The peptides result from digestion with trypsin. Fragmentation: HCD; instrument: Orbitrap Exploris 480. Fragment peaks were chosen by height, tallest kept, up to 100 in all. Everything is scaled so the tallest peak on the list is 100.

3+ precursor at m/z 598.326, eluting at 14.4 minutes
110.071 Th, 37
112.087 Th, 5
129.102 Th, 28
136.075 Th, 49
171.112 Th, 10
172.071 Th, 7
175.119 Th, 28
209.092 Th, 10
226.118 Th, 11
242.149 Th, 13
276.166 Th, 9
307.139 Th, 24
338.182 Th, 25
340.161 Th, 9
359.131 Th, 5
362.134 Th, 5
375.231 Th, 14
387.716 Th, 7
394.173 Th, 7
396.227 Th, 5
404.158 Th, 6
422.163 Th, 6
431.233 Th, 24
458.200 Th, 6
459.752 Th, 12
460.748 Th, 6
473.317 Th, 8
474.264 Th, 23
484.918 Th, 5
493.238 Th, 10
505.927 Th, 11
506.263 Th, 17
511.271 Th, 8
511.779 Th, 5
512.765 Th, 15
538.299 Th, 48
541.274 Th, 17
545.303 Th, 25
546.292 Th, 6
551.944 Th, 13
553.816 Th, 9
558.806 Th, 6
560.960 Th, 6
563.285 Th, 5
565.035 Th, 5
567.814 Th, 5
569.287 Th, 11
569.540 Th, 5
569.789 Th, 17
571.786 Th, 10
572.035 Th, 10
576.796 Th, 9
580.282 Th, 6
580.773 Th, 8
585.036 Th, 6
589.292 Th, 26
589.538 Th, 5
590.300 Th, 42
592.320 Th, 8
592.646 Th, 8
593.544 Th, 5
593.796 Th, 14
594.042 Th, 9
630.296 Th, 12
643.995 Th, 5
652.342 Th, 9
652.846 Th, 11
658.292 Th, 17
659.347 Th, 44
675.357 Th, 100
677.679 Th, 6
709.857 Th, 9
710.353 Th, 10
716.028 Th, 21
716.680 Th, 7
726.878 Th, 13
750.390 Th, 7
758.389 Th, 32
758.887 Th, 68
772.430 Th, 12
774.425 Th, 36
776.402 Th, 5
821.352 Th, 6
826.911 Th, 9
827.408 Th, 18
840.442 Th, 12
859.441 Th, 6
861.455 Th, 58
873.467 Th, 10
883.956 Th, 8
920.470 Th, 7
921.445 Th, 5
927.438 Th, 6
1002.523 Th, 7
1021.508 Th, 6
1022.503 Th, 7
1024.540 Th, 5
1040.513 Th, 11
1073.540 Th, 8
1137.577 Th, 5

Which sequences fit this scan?
LGAVHNKAETLNAGLER [99%]

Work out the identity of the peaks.
immonium H at 110.071, immonium R-NH3 at 112.087, b2 at 171.112, y1 at 175.119, b3 at 242.149, b8-NH3 2+ at 387.716, b8 2+ at 396.227, b9 2+ at 460.748, y4 at 474.264, b10 2+ at 511.271, y5 at 545.303, b11-H2O 2+ at 558.806, b11 2+ at 567.814, b6 at 592.320, p-NH3 3+ at 592.646, y6 at 659.347, y13 2+ at 726.878, y7 at 772.430, b8-NH3 at 774.425, y14 2+ at 776.402, y16 2+ at 840.442, y8 at 873.467, y9 at 1002.523, y10 at 1073.540